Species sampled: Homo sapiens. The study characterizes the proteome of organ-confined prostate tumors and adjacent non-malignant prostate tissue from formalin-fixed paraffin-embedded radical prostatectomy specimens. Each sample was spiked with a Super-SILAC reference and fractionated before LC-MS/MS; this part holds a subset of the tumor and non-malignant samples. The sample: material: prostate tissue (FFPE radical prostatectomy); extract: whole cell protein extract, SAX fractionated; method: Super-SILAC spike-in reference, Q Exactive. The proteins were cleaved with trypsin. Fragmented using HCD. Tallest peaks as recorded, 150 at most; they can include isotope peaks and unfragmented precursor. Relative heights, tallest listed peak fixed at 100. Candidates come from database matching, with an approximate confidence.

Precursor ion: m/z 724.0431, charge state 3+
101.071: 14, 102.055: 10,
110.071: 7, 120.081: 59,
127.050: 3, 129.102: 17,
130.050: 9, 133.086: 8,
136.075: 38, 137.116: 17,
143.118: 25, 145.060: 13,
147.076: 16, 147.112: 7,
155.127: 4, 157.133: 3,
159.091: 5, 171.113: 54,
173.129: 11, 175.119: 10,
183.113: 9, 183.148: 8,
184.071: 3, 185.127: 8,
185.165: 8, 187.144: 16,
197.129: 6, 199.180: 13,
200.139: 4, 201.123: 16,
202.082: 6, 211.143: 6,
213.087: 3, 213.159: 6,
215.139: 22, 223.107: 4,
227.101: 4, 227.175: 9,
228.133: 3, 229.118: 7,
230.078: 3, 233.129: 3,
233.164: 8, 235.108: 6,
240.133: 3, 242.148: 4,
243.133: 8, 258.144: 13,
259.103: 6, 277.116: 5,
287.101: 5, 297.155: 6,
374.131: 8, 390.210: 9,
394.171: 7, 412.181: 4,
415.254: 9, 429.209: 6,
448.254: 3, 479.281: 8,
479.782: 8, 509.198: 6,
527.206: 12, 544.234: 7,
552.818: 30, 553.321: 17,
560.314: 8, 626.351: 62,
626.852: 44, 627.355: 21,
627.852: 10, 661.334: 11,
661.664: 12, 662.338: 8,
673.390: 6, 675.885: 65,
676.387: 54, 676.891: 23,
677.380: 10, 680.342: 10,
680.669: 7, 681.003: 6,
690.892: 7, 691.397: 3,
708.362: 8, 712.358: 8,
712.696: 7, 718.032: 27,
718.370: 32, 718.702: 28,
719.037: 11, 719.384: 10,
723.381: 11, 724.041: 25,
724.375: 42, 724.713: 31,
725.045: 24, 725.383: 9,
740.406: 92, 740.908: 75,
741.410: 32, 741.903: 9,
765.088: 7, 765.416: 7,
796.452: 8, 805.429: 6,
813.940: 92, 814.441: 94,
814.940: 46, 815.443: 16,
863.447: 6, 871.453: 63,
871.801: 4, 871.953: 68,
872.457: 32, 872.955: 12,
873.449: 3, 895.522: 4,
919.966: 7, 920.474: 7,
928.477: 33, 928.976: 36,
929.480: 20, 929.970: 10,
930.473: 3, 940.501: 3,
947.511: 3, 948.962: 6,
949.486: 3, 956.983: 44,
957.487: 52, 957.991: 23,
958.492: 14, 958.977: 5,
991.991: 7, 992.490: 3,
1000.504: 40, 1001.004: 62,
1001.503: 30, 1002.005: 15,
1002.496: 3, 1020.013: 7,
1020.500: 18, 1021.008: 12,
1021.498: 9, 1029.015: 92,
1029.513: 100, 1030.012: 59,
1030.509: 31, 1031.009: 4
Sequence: LGSGNDFEVFFQRLGIASGR, firm, 99%
Calculated mass: 2169.0967 Da
Precursor error: +5.0 ppm
Matched intensity: 81%
Cleavages seen: 16 of 19
Order not fixed by the main ion series: G15-I16, A17-G19
Peaks accounted for: 1029.513: y19++ 13C; 814.441: y14++ 13C; 1029.015: y19++; 740.406: y13++; 813.940: y14++; 740.908: y13++ 13C; 871.953: y15++ 13C; 675.885: y12++; 871.453: y15++; 626.351: y11++; 1001.004: y18++ 13C; 120.081: F immonium; 1030.012: y19++ 13C2; 171.113: b2; 676.387: y12++ 13C; 957.487: y17++ 13C; 814.940: y14++ 13C2; 956.983: y17++; 626.852: y11++ 13C; 724.375: prec+++ 13C; 1000.504: y18++; 928.976: y16++ 13C; 928.477: y16++; 741.410: y13++ 13C2; 872.457: y15++ 13C2; 718.370: prec-H2O+++ 13C; 724.713: prec+++ 13C2; 1030.509: y19++ 13C3; 552.818: y10++; 1001.503: y18++ 13C2; 718.702: prec-H2O+++ 13C2; 718.032: prec-H2O+++; 724.041: prec+++; 143.118: a2; 725.045: prec+++ 13C3; 957.991: y17++ 13C2; 676.891: y12++ 13C2; 627.355: y11++ 13C2; 929.480: y16++ 13C2; 1020.500: y19-NH3++; 553.321: y10++ 13C; 815.443: y14++ 13C3; 201.123: int. EV-CO; 1002.005: y18++ 13C3; 101.071: Q immonium; 958.492: y17++ 13C3; 258.144: b3; 145.060: int. GS; 1021.008: y19-NH3++ 13C; 527.206: b6-NH3; 872.955: y15++ 13C3; 719.037: prec-H2O+++ 13C3; 627.852: y11++ 13C3; 102.055: E immonium; 175.119: y1; 415.254: y8++; 390.210: y4; 374.131: int. SGND; 560.314: y6; 479.281: y9++; 185.127: int. IA; 479.782: y9++ 13C; 991.991: y18-NH3++; 1020.013: y19-H2O++; 919.966: y16-NH3++; 229.118: int. EV; 920.474: y16-NH3++ 13C; 544.234: b6; 805.429: y14-NH3++; 259.103: int. SGN; 429.209: b5; 297.155: b4-H2O; 673.390: y7; 202.082: int. GSG; 287.101: int. GND; 277.116: int. FE; 242.148: int. GIA; 412.181: b5-NH3; 992.490: y18-NH3++ 13C; 230.078: int. ND; 184.071: int. GSG-H2O; 157.133: int. IA-CO; 127.050: int. GS-H2O; 240.133: b3-H2O